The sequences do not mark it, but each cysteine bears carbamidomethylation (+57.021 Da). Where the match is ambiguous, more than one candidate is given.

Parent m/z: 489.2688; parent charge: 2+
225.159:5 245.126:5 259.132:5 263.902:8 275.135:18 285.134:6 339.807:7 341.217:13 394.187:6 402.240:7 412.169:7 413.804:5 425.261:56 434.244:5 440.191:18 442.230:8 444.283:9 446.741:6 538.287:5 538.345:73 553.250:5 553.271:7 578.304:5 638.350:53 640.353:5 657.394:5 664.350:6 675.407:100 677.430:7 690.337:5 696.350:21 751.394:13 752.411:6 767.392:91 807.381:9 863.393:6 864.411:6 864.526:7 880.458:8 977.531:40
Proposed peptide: (+26)-EFHLHLR
Match confidence: 60%
Could also be: none
Neutral mass: 976.523 Da
Fragment assignments:
* 275.14 = a2
* 285.13 = int. FH
* 425.26 = y3
* 440.19 = b3
* 538.35 = y4
* 553.27 = b4
* 675.41 = y5
* 690.34 = b5
* 977.53 = precursor

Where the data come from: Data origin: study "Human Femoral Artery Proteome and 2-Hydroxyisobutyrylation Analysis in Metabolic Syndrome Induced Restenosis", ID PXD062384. The material is from Homo sapiens. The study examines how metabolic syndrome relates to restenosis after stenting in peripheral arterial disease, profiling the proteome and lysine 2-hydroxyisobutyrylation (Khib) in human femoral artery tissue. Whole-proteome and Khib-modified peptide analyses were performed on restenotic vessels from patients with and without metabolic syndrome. Tissue ground in liquid nitrogen, lysed in Triton X-100 buffer with protease inhibitors, acetone precipitated, trypsin digested, reduced and alkylated, desalted on Strata X SPE; Khib peptide enrichment for the modification analysis; timsTOF Pro LC-MS/MS. Proteins were subjected to digestion with trypsin. Spectrometer: timsTOF Pro. Processing: isotope clusters collapsed and converted to charge 1; other peaks left as measured.